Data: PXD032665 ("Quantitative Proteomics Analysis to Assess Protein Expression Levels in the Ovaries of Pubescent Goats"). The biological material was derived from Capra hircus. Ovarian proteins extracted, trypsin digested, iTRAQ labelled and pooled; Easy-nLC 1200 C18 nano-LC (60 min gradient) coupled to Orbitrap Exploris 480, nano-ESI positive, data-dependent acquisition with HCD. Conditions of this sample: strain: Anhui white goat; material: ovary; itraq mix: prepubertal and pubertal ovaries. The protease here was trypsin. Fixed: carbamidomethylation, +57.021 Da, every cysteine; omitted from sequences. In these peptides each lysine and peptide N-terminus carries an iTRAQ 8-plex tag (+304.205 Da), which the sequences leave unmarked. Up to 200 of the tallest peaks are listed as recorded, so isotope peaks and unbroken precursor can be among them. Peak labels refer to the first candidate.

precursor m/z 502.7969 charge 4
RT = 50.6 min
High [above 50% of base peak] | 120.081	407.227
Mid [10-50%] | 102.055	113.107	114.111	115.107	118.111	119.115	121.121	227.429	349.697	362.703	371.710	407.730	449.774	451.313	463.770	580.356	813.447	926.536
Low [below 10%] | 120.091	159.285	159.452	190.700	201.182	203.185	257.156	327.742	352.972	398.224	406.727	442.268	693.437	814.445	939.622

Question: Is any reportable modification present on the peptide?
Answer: No modifications to list.

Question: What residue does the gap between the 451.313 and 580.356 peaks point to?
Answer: The gap is 129.043, which matches glutamate (E), residue mass 129.043.

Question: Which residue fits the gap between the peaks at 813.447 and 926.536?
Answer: A difference of 113.089 is observed; it matches leucine or isoleucine (L/I), residue mass 113.084.

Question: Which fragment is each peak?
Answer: 451.313 y1, 580.356 y2, 693.437 y3, 442.268 b1, 257.156 b2(2+), 371.710 b4(2+), 813.447 b5, 407.227 b5(2+), 926.536 b6, 463.770 b6(2+), 362.703 b4-H2O(2+), 398.224 b5-H2O(2+), 102.055 immonium E, 113.107 reporter, 114.111 reporter, 115.107 reporter, 118.111 reporter, 119.115 reporter, 121.121 reporter, 407.730 b5(2+) iso1, 814.445 b5 iso1

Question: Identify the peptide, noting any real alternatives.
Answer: HATQAIFEILEK (confidence 99%)

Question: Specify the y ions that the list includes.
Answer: y1, y2 and y3.